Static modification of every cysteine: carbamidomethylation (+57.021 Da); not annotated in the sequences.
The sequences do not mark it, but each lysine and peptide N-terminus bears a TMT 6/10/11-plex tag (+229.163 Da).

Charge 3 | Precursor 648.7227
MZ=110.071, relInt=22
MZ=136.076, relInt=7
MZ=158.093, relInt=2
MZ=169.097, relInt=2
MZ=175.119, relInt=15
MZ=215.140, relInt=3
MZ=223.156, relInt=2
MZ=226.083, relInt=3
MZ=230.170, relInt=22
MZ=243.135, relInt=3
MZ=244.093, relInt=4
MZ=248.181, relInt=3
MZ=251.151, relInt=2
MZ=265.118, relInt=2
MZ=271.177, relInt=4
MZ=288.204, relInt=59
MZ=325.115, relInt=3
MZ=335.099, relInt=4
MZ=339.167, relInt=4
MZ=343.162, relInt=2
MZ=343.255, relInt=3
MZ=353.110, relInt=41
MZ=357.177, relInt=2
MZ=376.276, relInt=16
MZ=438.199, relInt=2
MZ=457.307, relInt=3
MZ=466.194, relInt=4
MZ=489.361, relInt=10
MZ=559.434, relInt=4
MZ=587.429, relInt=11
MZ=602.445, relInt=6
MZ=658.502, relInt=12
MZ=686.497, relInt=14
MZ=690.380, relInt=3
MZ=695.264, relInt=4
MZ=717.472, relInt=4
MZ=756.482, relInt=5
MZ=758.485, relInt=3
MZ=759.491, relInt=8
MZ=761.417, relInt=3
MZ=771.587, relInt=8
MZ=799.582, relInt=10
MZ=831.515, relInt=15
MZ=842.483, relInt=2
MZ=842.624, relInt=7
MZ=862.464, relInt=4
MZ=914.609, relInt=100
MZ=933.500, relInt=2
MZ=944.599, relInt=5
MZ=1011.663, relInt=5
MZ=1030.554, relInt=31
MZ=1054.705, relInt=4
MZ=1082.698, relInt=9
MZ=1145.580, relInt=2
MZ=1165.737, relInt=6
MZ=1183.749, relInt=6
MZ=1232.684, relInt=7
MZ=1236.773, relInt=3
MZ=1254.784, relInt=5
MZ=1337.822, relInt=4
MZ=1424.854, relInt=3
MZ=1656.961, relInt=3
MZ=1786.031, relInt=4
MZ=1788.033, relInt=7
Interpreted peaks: 175.119 -> y(1) | 288.204 -> y(2) | 690.380 -> y(6) | 761.417 -> y(7) | 862.464 -> y(8) | 933.500 -> y(9) | 1030.554 -> y(10) | 1145.580 -> y(11) | 587.429 -> b(1) | 686.497 -> b(2) | 799.582 -> b(3) | 914.609 -> b(4) | 1011.663 -> b(5) | 1082.698 -> b(6) | 1183.749 -> b(7) | 1254.784 -> b(8) | 1656.961 -> b(12) | 158.093 -> y(1)-NH3 | 271.177 -> y(2)-NH3 | 1165.737 -> b(7)-H2O | 1236.773 -> b(8)-H2O | 1337.822 -> b(9)-H2O | 1424.854 -> b(10)-H2O | 559.434 -> a(1) | 658.502 -> a(2) | 771.587 -> a(3) | 1054.705 -> a(6) | 169.097 -> internal PA | 230.170 -> tag ion
ID: KVIDPATATSVDLR
Reliability: very high
Calculated monoisotopic mass: 1943.1457 Da | Precursor error: +0.3 ppm | Source protein: T-complex protein 1 subunit delta (CCT4, P50991) | Residues: 193-206 | Observed mass: 1943.146 Da | Termini: one end was not made by the enzyme | Order taken from the database: T9-D12

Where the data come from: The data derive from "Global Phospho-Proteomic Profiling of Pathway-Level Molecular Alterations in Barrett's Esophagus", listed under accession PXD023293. The sample was obtained from Homo sapiens. Experimental condition: material: esophageal biopsy; multiplexed: Barrett's esophagus, paired adjacent normal and non-Barrett's control biopsies. The digest was prepared with trypsin. MS instrument: Q Exactive HF-X. Peaks come from MaxQuant's processed lists, in which most multiply charged fragments are given as 1+.